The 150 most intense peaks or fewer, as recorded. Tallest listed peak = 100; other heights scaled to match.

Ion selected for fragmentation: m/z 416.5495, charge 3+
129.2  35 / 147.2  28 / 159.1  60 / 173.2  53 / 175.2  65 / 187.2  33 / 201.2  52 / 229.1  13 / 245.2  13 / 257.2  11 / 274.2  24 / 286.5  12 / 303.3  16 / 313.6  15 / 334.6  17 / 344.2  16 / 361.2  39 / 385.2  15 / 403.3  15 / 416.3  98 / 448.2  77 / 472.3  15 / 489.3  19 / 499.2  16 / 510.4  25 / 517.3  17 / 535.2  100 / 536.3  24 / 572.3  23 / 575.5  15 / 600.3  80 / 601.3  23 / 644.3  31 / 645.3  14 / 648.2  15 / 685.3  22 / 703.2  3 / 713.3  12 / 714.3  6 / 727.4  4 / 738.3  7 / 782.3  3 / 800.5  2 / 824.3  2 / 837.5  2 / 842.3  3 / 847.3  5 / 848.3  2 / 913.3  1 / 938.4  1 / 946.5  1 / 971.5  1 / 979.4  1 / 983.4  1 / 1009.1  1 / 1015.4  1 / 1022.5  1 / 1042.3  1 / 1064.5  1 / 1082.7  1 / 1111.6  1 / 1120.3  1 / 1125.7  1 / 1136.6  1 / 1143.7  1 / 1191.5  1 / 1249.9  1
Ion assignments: [(175.2, "y(1) +R"), (361.2, "y(3) +GE"), (448.2, "y(4) +S"), (535.2, "y(5) +S"), (648.2, "y(6) +L"), (510.4, "y(9)²⁺ +RSQ"), (229.1, "b(2) +DL"), (385.2, "b(3) +R"), (472.3, "b(4) +S"), (600.3, "b(5) +Q"), (713.3, "b(6) +L"), (800.5, "b(7) +S"), (344.2, "y(3)-NH3"), (517.3, "y(5)-H2O"), (782.3, "b(7)-H2O"), (201.2, "a(2)"), (536.3, "y(5) iso1"), (601.3, "b(5) iso1"), (714.3, "b(6) iso1")]
Interpretation: DLRSQLSSGER
Reliability: confident, 99%
PTMs: none | Precursor mass error: +0.1 ppm | Matched intensity: 50% | Taxon: Mus musculus | Order taken from the database: D1-L2, G9-E10

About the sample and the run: The protein sample was treated with trypsin for digestion. Acquisition: HCD on Orbitrap Fusion. Fragment m/z values are accurate only to about 0.5.